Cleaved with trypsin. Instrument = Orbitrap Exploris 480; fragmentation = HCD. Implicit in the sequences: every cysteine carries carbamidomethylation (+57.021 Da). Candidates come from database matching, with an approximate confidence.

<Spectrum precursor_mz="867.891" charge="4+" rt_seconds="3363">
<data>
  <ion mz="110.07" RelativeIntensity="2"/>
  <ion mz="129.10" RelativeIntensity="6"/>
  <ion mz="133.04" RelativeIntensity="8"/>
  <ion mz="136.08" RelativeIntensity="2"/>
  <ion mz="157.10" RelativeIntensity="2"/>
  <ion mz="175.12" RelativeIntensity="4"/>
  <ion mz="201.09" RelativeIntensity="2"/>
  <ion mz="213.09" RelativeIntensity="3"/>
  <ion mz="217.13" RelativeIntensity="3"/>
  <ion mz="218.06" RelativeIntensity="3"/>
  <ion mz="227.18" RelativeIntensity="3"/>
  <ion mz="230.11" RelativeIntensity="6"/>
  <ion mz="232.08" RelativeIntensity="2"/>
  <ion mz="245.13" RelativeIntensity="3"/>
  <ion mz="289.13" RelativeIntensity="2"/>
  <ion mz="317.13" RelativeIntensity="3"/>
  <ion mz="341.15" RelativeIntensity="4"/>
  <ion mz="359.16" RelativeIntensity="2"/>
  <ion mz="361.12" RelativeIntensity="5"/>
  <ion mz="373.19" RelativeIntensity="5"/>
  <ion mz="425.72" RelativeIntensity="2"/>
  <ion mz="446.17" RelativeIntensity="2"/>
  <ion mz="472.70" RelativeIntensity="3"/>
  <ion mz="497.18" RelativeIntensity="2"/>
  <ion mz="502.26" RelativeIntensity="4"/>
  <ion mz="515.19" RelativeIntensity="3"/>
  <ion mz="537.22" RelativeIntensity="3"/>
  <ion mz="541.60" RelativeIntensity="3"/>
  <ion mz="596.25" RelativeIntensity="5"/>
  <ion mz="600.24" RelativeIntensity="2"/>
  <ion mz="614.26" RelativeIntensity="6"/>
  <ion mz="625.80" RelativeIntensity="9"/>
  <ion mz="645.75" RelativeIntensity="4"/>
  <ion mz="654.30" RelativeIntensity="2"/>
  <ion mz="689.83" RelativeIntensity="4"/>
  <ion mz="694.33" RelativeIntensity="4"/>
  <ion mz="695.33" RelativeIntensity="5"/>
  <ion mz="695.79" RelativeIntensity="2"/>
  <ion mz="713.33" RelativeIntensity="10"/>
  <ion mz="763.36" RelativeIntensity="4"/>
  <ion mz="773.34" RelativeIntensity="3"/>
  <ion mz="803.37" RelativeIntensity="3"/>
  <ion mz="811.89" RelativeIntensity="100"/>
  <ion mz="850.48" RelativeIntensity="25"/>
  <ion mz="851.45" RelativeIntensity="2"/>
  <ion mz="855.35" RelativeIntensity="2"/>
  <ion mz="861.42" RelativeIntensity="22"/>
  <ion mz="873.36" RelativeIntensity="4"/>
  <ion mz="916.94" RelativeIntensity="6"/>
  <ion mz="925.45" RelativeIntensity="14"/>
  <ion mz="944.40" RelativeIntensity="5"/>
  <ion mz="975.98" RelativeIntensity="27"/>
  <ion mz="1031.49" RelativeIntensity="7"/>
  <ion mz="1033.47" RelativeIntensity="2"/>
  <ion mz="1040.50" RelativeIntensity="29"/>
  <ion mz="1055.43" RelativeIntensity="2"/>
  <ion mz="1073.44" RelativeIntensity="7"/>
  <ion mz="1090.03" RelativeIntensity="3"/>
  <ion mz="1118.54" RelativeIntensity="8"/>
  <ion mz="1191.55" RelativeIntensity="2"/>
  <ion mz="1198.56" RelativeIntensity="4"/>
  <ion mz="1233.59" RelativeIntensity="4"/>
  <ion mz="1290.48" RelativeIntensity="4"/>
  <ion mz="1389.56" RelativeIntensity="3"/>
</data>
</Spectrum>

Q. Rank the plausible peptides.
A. EM(ox)HTVVCAECGVETQVPFQPTSDRPVYCR (firm, 99%)

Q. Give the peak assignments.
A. 110.07 imm(H), 129.10 internal GV-CO, 133.04 imm(C(cam)), 136.08 imm(Y), 157.10 internal GV, 175.12 y1, 201.09 internal AE, 213.09 b2-CH4SO, 217.13 internal PF-CO, 218.06 internal CG, 230.11 internal TQ, 232.08 internal CA, 245.13 internal PF, 317.13 internal CGV, 341.15 internal ETQ-H2O, 359.16 internal ETQ, 361.12 internal CAE, 373.19 internal PFQ, 425.72 y6++, 446.17 internal ECGV, 472.70 b8++, 497.18 b4-H2O, 515.19 b4, 537.22 b9++, 541.60 y13+++, 596.25 b5-H2O, 614.26 b5, 625.80 y10++, 645.75 b11++, 689.83 y11++, 694.33 y5, 713.33 b6, 763.36 y12++, 803.37 y13-NH3++, 811.89 y13++, 855.35 b7-H2O, 861.42 y14++, 873.36 b7, 916.94 y15-NH3++, 925.45 y15++, 944.40 b8, 975.98 y16++, 1031.49 y17-H2O++, 1040.50 y17++, 1055.43 b9-H2O, 1073.44 b9, 1090.03 y18++, 1118.54 y19++, 1198.56 y20++, 1290.48 b11, 1389.56 b12

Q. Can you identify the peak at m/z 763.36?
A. mz=763.36; ion=y12++; description=the last 12 residues (FQPTSDRPVYCR), charge 2+

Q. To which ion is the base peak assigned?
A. The identity of the m/z 811.89 peak is y13++: the last 13 residues (PFQPTSDRPVYCR), charge 2+.

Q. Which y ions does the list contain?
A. y1, y5, y6, y10, y11, y12, y13, y14, y15, y16, y17, y18, y19 and y20.